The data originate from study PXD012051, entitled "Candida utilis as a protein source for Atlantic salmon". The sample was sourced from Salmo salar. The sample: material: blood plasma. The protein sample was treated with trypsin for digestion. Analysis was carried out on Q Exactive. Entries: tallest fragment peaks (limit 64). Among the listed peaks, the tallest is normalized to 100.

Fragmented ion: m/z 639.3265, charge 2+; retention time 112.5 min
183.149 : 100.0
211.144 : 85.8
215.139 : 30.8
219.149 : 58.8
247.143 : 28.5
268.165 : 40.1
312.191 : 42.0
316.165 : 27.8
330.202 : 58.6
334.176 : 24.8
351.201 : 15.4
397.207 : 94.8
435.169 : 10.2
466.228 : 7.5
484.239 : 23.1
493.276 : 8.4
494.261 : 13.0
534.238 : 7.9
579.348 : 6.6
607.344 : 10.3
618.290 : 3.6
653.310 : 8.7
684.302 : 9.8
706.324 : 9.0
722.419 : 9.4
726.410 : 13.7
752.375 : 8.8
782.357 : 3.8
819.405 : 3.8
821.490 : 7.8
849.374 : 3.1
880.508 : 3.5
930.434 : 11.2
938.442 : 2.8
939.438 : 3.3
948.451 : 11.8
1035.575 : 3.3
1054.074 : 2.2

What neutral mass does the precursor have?
(m/z − 1.00728) × 2 = 1276.638 Da.

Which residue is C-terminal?
T = threonine.

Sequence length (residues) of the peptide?
12 residues.

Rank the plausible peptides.
VFSMSPGLEPLT (confidence 0.99)

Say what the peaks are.
| m/z | ion |
|---|---|
| 330.202 | y3 |
| 726.410 | y7 |
| 247.143 | b2 |
| 334.176 | b3 |
| 706.324 | b7 |
| 819.405 | b8 |
| 948.451 | b9 |
| 215.139 | y2-H2O |
| 312.191 | y3-H2O |
| 316.165 | b3-H2O |
| 534.238 | b5-H2O |
| 930.434 | b9-H2O |
| 219.149 | a2 |
| 183.149 | internal PL-CO |
| 211.144 | internal PL |
| 268.165 | internal PGL |
| 397.207 | internal PGLE |
| 494.261 | internal PGLEP |
| 607.344 | internal PGLEPL |